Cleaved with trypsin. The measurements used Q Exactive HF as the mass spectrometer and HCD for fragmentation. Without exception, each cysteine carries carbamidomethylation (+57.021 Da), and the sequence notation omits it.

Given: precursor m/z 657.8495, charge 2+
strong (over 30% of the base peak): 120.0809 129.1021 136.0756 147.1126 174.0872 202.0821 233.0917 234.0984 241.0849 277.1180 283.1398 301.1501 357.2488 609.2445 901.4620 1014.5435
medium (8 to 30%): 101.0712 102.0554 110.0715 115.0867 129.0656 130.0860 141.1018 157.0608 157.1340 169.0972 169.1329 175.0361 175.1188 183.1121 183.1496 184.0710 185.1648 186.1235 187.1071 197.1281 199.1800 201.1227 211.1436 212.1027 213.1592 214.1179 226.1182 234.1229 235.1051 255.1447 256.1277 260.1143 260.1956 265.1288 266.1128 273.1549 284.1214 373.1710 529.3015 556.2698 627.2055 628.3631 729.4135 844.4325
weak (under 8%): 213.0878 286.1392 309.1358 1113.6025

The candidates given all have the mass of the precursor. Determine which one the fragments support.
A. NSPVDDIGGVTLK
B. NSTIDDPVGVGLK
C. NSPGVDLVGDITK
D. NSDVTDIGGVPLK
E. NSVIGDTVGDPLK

NSVIGDTVGDPLK, labeled E.

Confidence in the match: 0.99
Peak assignments: 129.1021 = y1-H2O, 130.0860 = y1-NH3, 147.1126 = y1, 174.0872 = a2, 184.0710 = b2-H2O, 202.0821 = b2, 260.1956 = y2, 273.1549 = a3, 283.1398 = b3-H2O, 284.1214 = b3-NH3, 286.1392 = int IGD, 301.1501 = b3, 357.2488 = y3, 373.1710 = int GDTV, 529.3015 = y5, 628.3631 = y6, 729.4135 = y7, 844.4325 = y8, 901.4620 = y9, 1014.5435 = y10, 1113.6025 = y11